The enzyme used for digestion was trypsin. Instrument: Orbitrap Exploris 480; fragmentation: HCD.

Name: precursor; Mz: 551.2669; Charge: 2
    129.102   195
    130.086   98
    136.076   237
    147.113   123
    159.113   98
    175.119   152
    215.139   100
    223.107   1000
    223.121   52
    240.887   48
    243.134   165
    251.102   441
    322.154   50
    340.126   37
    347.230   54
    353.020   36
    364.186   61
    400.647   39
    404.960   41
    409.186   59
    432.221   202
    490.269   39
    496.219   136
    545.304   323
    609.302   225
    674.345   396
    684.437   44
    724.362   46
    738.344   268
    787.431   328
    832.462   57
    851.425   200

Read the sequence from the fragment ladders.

Neutral precursor mass: 1100.519 Da, from m/z 551.2669 at charge 2+.

y-ion series, C-terminus onward, starting at 19.018 (water plus a proton):
y1 175.119: +156.101 = R
y2 322.154: +147.035 = M(+15.99)
y3 409.186: +87.032 = S
y4 496.219: +87.033 = S
y5 609.302: +113.083 = L/I
y6 738.344: +129.042 = E
y7 851.425: +113.081 = L/I
From: last y ion; to: whole peptide (MH+); difference: 250.10 = a gap consistent with S + Y

b ladder (N-terminus first), start = proton (1.007):
b2 251.102: +250.095 = a gap consistent with C + F, or S + Y
b3 364.186: +113.084 = L/I

Reading, N- to C-terminus: <250.095>LELSSM(ox)R (unresolved stretches are given as masses). Leu and Ile weigh the same, so both are written L.

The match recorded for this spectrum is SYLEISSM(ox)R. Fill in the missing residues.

SY weighs 250.095, for the gap of 250.095.
The whole peptide comes to 1100.517 Da, against 1100.519 measured.

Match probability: 99%
Peak assignments: y_1 (175.119) | y_2 (322.154) | y_3 (409.186) | y_4 (496.219) | y_5 (609.302) | y_6 (738.344) | y_7 (851.425) | b_2 (251.102) | b_3 (364.186) | y_4-CH4SO (432.221) | y_5-CH4SO (545.304) | y_6-CH4SO (674.345) | y_7-CH4SO (787.431) | a_2 (223.107) | internal LE-CO (215.139) | internal LE (243.134) | imm(Y) (136.076)